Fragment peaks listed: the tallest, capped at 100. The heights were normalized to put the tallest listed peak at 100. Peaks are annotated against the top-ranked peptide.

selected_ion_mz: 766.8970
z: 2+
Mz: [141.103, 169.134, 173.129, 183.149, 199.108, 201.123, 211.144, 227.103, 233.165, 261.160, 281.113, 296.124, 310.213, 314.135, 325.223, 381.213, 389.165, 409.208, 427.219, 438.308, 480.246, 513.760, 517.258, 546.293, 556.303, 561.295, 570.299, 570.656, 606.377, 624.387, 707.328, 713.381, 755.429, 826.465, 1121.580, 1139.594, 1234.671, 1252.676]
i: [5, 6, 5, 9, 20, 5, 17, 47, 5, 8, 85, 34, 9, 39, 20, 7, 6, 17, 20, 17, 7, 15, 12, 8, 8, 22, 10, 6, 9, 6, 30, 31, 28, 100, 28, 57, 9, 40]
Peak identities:
173.129  SI-CO internal
183.149  a2
199.108  PE-CO internal
201.123  SI internal
211.144  b2
227.103  PE internal
233.165  IF-CO internal
261.160  IF internal
281.113  y2
296.124  PES-H2O internal
310.213  b3
314.135  PES internal
325.223  PVK internal
389.165  WMA internal
427.219  PESI internal
438.308  b4
517.258  KWMA internal
561.295  b10-H2O²⁺
570.299  b10²⁺
606.377  b5-H2O
624.387  b5
707.328  y6
713.381  PVKWMA internal
755.429  b6
826.465  b7
1121.580  b10-H2O
1139.594  b10
1234.671  b11-H2O
1252.676  b11
Top hit: LPVKWMAPESIFD, 99%
Monoisotopic mass: 1531.7745 Da | Error: +3.2 ppm | Explained intensity: 90% | Residues the ladder does not order: L1-P2, P8-S10, F12-D13

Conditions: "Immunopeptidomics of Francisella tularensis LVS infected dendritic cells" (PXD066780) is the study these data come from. There was no protease digestion in this experiment. Acquisition was done on Q Exactive.